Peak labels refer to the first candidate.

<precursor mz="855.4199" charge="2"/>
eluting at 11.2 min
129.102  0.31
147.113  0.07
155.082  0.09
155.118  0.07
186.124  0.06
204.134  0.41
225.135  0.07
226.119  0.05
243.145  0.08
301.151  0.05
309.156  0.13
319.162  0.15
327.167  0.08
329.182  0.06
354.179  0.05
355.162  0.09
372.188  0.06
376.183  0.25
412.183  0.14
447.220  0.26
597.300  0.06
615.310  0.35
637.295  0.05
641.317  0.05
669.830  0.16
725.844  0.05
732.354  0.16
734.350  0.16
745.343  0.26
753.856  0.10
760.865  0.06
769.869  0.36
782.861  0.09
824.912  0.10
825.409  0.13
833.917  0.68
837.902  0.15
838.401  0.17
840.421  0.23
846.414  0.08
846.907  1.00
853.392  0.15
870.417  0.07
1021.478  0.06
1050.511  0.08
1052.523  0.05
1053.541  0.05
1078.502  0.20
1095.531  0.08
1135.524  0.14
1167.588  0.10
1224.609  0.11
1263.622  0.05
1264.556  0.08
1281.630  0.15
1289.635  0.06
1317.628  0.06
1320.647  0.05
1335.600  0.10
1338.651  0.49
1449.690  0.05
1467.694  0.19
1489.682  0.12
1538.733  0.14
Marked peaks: y1 +K (147.113), y2 +G (204.134), y3 +D (319.162), y4 +G (376.183), y5 +A (447.220), y7 +PA (615.310), y10 +PGA (840.421), y12 +GR (1053.541), y14 +GG (1167.588), y15 +G (1224.609), y16 +G (1281.630), y16 2+ (641.317), y17 +G (1338.651), y17 2+ (669.830), y18 +E (1467.694), y18 2+ (734.350), y19 +A (1538.733), y19 2+ (769.869), b2 +[Carbamyl]-KA (243.145), b3 +E (372.188), b10 (870.417), b13 +PGA (1095.531), b15 +PA (1263.622), b18 2+ +AGD (753.856), y1-H2O (129.102), y2-H2O (186.124), y3-H2O (301.151), y7-H2O (597.300), y17-H2O (1320.647), y18-H2O (1449.690), y18-NH3 2+ (725.844), y19-H2O 2+ (760.865), b2-H2O (225.135), b2-NH3 (226.119), b3-H2O (354.179), b3-NH3 (355.162), b4-NH3 (412.183), b10-NH3 (853.392), b13-NH3 (1078.502), b16-NH3 (1317.628), b18-NH3 (1489.682), b18-NH3 2+ (745.343), precursor-H2O 2+ (846.414), precursor-NH3 2+ (846.907), int. PG (155.082)
Best hit: [Carbamyl]-KAEGGGGGGRPGAPAAGDGK
Confidence: confident
Modified residues: carbamylation on the N-terminus
Theoretical neutral mass: 1708.8241 Da
Error: +0.7 ppm
Share of listed intensity explained: 75%
Protein match: Heterogeneous nuclear ribonucleoprotein U (HNRNPU, Q00839)
Organism: Homo sapiens
Measured neutral mass: 1708.825 Da
Stretches of unproven order: G9-R10, P11-A13, P14-A15

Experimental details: Sample species: Homo sapiens. Sample conditions: clinical group: histologically normal; time: adult; material: CD4+ T cells; extract: basic reversed-phase peptide fractionation; method: basic reversed-phase fractionation, LTQ Orbitrap Elite; fraction: 01. Enzyme: trypsin. Fragmentation was done with HCD.